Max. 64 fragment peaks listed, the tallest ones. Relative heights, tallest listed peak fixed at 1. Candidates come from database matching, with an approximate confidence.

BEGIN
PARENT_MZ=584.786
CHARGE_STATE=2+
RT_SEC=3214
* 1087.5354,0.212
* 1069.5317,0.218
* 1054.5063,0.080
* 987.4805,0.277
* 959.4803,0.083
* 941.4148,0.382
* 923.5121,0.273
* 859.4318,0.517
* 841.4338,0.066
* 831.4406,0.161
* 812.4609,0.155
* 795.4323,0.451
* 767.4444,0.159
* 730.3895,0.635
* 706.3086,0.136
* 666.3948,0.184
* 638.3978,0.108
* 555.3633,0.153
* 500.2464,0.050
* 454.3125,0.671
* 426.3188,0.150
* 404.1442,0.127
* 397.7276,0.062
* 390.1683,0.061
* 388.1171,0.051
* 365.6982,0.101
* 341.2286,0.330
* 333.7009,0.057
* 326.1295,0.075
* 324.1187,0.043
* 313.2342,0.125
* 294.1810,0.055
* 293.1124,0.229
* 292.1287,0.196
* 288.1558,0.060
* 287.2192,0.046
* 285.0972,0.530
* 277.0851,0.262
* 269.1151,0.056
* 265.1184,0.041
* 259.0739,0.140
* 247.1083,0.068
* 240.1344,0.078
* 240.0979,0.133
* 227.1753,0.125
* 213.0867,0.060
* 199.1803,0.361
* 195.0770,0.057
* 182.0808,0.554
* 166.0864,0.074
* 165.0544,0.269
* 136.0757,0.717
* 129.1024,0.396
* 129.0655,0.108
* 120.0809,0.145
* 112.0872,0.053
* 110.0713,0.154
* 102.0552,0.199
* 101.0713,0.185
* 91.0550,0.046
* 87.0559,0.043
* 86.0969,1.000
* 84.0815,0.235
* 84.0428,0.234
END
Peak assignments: y1 = 182.08; b3 = 341.23; b4 = 454.31; b6 = 730.39; b6 2+ = 365.70; b7 = 859.43; b8 = 987.48; y2-H2O = 292.13; y2-NH3 = 293.11; b6-CH4SO = 666.39; b7-CH4SO = 795.43; a3 = 313.23; a4 = 426.32; a7 = 831.44; internal IL-CO = 199.18; internal IL = 227.18; internal EM[+15.9949]-H2O = 259.07; internal EM[+15.9949] = 277.09; internal LEM[+15.9949] = 390.17; E-H2O immonium = 84.04; L/I immonium = 86.10; Q immonium = 101.07; E immonium = 102.06; R-NH3 immonium = 112.09; Y immonium = 136.08
Candidates:
#1 RAILEM[+15.9949]EQY | very strong
Chemical formula: C50H81N13O17S
Protein's organism: Homo sapiens
Precursor neutral mass: 1167.557 Da
Order not shown by the fragments: R1-I3, E5-M6

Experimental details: Sample from Homo sapiens. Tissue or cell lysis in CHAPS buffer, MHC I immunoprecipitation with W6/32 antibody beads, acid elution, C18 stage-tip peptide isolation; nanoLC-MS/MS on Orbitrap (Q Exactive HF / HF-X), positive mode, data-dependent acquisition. Take into account that no protease digestion was applied to these peptides.